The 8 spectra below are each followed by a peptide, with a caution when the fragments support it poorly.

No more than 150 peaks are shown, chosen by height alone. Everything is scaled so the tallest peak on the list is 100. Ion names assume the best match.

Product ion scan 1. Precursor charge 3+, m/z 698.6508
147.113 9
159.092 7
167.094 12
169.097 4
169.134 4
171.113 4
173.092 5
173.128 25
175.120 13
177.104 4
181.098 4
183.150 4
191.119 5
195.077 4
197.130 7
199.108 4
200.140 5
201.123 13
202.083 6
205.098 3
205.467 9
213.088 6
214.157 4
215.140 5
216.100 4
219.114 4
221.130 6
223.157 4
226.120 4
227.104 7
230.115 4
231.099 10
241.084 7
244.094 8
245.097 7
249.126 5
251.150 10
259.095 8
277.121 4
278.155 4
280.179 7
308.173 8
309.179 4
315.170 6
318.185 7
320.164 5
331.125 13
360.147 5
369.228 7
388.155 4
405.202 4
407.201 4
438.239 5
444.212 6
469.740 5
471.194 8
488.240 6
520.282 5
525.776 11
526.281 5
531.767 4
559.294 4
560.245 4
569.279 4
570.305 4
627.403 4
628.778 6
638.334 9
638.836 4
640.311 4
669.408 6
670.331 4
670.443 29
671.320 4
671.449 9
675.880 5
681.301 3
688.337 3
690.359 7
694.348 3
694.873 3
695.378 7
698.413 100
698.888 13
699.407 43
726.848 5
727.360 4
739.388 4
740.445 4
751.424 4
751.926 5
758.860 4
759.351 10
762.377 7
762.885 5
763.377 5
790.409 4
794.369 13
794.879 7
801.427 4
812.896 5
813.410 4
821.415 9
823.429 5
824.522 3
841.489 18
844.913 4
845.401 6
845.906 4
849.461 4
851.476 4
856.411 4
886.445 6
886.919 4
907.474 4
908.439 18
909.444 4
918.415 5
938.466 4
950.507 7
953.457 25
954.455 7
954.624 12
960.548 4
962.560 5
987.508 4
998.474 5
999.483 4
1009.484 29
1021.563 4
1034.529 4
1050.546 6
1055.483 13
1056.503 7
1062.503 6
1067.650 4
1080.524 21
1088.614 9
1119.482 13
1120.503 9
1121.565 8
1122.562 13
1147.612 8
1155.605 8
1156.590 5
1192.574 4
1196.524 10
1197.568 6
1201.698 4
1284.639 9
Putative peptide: not identified

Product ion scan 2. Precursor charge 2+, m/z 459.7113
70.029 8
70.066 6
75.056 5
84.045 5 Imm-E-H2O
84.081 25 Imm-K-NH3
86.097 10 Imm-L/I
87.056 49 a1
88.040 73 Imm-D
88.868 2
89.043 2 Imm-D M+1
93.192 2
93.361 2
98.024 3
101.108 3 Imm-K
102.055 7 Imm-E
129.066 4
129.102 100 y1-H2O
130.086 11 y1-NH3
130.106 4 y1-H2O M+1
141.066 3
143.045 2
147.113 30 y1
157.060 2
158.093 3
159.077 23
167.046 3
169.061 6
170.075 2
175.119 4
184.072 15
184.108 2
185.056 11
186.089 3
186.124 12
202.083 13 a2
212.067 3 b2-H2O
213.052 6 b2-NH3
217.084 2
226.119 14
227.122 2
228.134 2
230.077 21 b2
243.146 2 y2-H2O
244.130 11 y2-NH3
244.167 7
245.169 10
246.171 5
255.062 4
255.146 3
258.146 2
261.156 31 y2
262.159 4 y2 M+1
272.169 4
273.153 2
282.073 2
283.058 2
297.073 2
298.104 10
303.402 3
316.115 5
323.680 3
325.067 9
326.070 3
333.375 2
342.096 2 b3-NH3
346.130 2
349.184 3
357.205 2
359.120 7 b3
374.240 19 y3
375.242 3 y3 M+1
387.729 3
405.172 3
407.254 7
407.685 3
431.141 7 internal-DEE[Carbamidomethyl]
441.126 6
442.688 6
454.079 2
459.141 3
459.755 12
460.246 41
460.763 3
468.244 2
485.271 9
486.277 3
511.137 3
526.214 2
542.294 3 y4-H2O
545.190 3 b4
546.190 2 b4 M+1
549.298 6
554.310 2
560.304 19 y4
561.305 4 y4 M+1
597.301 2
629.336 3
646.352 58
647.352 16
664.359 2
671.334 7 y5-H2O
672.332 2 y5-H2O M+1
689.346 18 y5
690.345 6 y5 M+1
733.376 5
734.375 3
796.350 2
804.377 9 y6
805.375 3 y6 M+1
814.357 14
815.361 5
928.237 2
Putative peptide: NDEE[Carbamidomethyl]LNK - 0.90
PTMs: carbamidomethylation on E4; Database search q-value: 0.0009

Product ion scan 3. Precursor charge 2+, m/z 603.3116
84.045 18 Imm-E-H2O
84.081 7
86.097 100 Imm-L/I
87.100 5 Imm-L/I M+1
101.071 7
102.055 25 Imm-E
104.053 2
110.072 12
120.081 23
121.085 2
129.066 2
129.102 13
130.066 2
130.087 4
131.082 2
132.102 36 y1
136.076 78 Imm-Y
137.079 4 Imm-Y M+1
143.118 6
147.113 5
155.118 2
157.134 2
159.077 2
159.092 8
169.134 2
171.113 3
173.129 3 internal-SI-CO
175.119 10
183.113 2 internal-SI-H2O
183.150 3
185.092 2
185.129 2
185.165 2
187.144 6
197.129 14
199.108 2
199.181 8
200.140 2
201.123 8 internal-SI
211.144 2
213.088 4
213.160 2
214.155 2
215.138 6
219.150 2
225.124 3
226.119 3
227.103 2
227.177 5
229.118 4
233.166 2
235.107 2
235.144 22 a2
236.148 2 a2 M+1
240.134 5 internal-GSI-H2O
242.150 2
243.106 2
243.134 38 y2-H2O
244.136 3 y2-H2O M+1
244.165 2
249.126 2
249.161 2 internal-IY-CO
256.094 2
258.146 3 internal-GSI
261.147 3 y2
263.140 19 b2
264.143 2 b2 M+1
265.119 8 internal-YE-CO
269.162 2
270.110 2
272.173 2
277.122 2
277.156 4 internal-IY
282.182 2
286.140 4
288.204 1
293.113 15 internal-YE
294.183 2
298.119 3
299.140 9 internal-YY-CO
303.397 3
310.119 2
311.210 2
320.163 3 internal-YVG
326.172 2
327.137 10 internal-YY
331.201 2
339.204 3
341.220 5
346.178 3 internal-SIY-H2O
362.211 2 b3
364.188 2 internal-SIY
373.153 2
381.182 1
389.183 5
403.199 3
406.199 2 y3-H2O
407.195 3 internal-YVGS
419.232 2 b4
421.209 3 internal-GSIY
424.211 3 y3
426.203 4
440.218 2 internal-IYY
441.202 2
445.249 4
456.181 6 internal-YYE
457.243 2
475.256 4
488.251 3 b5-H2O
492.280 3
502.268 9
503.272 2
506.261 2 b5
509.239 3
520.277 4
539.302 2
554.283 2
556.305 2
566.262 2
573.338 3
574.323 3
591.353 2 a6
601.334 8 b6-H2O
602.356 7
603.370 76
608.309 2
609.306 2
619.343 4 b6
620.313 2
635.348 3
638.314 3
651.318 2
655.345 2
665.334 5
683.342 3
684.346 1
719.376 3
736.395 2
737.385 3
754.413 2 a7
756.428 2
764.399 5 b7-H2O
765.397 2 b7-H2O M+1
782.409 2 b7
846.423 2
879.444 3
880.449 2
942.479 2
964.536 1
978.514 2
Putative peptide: VYVGSIYYEL - 0.99
PTMs: none; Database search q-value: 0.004; Protein: Poly(U)-binding-splicing factor PUF60 (PUF60, Q9UHX1); Species: Homo sapiens

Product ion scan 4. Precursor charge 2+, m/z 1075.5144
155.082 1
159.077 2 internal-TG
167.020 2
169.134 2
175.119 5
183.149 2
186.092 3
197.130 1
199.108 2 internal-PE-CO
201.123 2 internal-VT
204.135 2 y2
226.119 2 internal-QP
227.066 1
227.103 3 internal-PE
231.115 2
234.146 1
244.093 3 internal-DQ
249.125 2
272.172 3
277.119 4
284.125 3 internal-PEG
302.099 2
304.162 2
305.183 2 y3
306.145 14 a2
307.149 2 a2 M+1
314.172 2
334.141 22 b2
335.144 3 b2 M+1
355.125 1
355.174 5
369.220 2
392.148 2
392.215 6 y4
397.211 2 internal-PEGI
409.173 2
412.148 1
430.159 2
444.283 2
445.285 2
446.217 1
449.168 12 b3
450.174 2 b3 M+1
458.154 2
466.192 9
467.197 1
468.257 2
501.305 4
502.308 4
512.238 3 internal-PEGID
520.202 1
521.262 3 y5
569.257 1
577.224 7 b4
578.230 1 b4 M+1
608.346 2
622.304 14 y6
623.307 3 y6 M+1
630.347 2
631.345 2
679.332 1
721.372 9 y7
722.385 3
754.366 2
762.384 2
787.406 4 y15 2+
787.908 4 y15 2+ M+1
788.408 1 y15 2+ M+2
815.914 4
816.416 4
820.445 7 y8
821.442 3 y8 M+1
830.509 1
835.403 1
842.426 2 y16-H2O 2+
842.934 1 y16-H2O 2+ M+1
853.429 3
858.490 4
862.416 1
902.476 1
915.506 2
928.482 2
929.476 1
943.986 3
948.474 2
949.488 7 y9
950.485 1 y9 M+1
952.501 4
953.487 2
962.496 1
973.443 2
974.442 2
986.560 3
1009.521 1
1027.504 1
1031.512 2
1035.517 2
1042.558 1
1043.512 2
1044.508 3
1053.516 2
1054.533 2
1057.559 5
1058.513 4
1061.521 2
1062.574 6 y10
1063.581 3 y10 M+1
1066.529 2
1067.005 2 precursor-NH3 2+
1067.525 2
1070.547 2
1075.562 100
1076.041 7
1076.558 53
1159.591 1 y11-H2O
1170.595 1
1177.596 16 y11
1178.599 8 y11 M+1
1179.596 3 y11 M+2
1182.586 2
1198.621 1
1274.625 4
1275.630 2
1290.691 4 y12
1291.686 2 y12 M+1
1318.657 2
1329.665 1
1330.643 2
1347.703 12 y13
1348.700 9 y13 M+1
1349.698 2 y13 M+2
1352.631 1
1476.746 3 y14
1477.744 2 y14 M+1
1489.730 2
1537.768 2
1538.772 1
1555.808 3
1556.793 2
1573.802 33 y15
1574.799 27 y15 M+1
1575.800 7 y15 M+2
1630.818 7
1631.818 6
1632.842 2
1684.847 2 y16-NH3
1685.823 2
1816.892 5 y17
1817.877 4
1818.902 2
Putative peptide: [Carbamidomethyl]-FEDQPEGIDLEVVTESTGK - 0.40; FE[Carbamidomethyl]DQPEGIDLEVVTESTGK - 0.30

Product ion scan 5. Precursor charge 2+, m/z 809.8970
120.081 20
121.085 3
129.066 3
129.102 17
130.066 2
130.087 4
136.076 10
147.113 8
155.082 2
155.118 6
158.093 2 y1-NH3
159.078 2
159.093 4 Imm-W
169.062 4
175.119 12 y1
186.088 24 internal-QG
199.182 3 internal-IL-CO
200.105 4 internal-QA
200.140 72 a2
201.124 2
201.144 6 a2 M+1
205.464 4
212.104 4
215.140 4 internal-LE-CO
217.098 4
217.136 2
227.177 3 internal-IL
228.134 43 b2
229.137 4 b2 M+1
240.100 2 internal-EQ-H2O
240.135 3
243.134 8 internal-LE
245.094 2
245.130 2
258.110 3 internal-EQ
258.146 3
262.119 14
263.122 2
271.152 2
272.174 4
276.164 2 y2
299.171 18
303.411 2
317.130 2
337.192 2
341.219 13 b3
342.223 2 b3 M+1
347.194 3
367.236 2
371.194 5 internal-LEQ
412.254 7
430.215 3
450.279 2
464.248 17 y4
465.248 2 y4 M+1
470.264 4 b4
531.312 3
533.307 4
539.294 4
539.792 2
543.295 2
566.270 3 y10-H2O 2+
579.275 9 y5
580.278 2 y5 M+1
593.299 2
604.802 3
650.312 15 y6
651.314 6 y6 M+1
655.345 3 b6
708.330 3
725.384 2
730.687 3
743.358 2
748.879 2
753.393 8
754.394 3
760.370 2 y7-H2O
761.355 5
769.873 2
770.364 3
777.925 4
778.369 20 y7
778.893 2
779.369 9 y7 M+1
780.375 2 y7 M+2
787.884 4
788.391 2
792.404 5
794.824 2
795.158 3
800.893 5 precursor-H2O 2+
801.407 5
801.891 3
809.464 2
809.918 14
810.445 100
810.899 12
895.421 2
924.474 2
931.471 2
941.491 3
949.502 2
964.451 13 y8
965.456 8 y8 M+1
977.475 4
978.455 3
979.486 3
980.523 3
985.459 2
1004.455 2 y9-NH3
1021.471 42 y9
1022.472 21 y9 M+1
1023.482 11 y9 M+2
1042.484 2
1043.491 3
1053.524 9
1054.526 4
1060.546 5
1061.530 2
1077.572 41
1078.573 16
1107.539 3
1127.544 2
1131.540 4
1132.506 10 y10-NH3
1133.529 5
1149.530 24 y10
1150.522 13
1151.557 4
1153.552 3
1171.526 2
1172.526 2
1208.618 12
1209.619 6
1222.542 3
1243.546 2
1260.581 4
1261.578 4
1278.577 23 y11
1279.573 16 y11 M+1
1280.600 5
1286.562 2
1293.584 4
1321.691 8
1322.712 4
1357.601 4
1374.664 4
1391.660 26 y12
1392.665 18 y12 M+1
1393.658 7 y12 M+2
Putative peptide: [Carbamidomethyl]-GILEQGWQADSTTR - 0.70

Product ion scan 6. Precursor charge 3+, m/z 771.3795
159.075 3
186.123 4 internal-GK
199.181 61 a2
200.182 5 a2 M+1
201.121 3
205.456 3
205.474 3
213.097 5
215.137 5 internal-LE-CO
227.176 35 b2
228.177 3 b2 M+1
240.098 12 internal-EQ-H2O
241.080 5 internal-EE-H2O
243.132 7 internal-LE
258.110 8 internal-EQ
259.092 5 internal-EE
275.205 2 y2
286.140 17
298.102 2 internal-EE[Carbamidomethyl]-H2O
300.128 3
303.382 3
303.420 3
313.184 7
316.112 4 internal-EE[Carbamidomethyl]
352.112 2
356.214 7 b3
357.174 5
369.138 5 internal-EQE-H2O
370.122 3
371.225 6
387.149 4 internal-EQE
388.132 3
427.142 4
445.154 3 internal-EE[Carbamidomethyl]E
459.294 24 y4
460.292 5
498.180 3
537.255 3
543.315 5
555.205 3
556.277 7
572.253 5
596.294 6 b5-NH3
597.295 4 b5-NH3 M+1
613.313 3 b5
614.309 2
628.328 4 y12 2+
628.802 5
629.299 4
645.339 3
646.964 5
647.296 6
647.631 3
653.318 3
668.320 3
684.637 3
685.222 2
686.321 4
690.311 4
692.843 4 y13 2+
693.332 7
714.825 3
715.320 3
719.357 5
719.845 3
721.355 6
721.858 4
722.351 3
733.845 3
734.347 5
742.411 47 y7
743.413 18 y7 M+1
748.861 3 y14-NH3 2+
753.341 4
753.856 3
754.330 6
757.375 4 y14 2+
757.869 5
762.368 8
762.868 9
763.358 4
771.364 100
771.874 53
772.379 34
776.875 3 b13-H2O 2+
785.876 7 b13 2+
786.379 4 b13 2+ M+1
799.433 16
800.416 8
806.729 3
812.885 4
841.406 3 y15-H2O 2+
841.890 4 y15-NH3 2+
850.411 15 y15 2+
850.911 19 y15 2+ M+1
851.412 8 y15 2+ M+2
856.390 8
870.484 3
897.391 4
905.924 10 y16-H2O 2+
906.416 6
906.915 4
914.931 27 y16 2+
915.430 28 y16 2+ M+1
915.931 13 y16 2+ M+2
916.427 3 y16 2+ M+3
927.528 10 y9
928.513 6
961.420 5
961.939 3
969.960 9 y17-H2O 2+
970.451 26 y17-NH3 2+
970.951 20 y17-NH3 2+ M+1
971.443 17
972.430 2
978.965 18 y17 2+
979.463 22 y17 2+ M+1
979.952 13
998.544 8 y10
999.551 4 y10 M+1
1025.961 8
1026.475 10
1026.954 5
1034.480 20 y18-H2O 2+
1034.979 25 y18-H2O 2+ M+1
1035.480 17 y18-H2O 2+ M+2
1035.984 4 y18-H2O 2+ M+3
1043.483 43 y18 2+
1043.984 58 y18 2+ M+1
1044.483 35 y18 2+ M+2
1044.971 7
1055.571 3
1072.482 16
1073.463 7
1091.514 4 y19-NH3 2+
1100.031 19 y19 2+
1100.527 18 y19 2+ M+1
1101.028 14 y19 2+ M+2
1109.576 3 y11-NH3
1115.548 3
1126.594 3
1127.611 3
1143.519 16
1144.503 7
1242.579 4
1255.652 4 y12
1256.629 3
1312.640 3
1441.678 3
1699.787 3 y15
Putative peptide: ILEQEE[Carbamidomethyl]EEEQAGKPGEPSKK - 0.30; ILEQEEEE[Carbamidomethyl]EQAGKPGEPSKK - 0.25; ILEQEEE[Carbamidomethyl]EEQAGKPGEPSKK - 0.10

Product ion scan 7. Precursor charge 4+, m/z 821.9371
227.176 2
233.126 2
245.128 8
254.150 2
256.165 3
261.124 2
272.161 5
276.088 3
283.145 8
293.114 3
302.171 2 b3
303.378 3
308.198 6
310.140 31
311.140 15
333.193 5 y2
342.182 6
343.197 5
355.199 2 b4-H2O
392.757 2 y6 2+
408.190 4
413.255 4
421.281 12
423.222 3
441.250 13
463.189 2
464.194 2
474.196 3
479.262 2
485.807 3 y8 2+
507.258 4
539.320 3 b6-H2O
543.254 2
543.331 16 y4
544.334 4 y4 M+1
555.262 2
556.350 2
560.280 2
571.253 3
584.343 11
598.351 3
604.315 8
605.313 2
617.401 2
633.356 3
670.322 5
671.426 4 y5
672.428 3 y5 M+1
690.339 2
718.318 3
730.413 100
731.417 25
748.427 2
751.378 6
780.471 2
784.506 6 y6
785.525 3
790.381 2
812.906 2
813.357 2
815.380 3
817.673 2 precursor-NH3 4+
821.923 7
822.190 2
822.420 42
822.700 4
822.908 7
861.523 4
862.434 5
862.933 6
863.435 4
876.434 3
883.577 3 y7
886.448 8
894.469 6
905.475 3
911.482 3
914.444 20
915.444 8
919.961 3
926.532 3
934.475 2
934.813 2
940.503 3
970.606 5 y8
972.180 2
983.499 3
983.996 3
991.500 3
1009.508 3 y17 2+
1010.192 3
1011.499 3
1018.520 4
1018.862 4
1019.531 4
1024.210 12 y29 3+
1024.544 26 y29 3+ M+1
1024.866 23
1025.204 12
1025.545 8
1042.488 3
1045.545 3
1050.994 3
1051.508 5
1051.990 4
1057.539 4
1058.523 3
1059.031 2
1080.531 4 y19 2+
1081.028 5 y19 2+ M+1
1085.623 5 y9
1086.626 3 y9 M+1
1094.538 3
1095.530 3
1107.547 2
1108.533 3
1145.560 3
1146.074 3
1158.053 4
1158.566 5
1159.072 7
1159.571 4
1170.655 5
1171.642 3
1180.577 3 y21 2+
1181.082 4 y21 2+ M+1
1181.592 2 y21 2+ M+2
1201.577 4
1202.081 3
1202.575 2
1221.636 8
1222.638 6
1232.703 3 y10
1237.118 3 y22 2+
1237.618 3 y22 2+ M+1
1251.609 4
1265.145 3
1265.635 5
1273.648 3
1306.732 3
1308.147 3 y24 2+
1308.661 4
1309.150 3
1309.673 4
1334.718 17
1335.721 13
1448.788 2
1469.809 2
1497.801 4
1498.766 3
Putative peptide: TISALAIAALAEAATPYGIESFDSVLKPLWK plus a potassium ion in place of a proton (+37.956 Da), site not determined - 0.40

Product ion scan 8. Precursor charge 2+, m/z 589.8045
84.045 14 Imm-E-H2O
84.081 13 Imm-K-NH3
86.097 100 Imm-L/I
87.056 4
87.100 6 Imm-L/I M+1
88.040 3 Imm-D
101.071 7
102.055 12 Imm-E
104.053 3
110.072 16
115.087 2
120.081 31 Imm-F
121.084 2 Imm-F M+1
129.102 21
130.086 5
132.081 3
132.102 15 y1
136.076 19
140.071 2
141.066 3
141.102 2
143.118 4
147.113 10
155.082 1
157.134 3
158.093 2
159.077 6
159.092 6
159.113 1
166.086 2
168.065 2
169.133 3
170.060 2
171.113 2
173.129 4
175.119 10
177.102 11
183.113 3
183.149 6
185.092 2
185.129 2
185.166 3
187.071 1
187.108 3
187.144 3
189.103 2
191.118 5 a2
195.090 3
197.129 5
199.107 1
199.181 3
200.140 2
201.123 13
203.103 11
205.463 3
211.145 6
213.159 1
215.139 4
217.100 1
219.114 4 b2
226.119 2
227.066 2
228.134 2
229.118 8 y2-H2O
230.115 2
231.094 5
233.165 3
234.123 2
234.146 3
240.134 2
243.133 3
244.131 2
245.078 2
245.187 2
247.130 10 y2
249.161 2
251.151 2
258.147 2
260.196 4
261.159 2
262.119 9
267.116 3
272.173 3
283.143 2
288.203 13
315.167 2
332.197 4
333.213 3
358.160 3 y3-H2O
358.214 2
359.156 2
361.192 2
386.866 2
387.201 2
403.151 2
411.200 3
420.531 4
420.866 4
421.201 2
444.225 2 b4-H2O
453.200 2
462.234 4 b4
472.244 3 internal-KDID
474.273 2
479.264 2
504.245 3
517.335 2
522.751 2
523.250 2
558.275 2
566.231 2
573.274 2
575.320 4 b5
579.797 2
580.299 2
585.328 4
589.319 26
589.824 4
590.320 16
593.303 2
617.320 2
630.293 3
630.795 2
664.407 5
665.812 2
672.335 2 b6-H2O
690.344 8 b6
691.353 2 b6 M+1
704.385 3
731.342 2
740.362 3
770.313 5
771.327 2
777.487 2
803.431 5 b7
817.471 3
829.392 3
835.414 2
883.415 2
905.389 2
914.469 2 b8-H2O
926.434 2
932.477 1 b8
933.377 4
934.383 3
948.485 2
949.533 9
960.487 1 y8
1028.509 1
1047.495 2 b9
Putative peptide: AFKDIDIEDL - 0.90
PTMs: none; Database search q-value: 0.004; Protein: Eukaryotic translation initiation factor 3 subunit A (EIF3A, Q14152); Species: Homo sapiens

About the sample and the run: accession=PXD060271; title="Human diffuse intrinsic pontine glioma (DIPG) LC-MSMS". Species: Homo sapiens. Sample conditions: material: cells; extract: anti-Flag immunoprecipitation. enzyme=trypsin. These are HCD spectra acquired on Q Exactive HF.